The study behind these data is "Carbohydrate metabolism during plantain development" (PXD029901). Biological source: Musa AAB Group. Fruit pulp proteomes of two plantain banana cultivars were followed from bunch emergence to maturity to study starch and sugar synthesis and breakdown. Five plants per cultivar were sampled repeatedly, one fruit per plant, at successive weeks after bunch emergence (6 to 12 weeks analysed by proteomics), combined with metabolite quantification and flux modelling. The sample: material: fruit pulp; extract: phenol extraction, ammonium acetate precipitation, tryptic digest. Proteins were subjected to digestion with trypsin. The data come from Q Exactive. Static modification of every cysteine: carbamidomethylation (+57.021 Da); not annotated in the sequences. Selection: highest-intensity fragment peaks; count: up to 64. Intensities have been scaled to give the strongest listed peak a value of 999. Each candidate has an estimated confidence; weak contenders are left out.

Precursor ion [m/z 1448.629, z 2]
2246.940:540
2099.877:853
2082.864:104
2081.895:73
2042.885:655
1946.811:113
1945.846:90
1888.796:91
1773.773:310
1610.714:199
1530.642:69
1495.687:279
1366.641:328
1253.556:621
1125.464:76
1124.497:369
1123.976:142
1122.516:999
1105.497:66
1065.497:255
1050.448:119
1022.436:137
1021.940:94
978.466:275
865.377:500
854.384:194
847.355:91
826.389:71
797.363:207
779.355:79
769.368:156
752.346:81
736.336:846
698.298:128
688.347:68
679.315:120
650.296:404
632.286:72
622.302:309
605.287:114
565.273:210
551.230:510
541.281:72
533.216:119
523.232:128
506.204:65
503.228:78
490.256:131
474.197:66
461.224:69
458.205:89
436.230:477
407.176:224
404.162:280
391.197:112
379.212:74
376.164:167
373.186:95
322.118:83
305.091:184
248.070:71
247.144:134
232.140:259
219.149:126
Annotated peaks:
mz,ion
219.149,a_2+
232.140,y_2+
247.144,b_2+
248.070,int. CS
305.091,int. CSG
379.212,y_3+
391.197,int. SGVF
404.162,int. VCSG
407.176,b_3+
436.230,y_4+
523.232,a_5+
533.216,b_5-H2O+
551.230,b_5+
565.273,y_5+
622.302,a_6+
632.286,b_6-H2O+
650.296,b_6+
679.315,y_6+
736.336,y_7+
769.368,a_7+
779.355,b_7-H2O+
797.363,b_7+
826.389,a_8+
854.384,b_8+
865.377,y_8+
978.466,y_9+
1021.940,y_19++
1022.436,y_19++ isotope
1050.448,y_20++
1065.497,y_10+
1122.516,y_11+
1123.976,y_21++
1253.556,y_12+
1366.641,y_13+
1495.687,y_14+
1610.714,y_15+
1773.773,y_16+
1888.796,y_17+
2042.885,y_19+
2081.895,y_20-H2O+
2082.864,y_20-NH3+
2099.877,y_20+
2246.940,y_21+
Matches:
- FVCSGVFGPGDYDELMGSLEGNEGFGR - very strong
Mods: only the fixed ones
Molecular formula: C126H182N32O43S2
Share of listed intensity explained: 85%
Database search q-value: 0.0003
Protein: Alpha-1,4 glucan phosphorylase (GSMUA_145150.1, A0A804IYT3)
Position in protein: 906-932
Observed mass: 2895.243 Da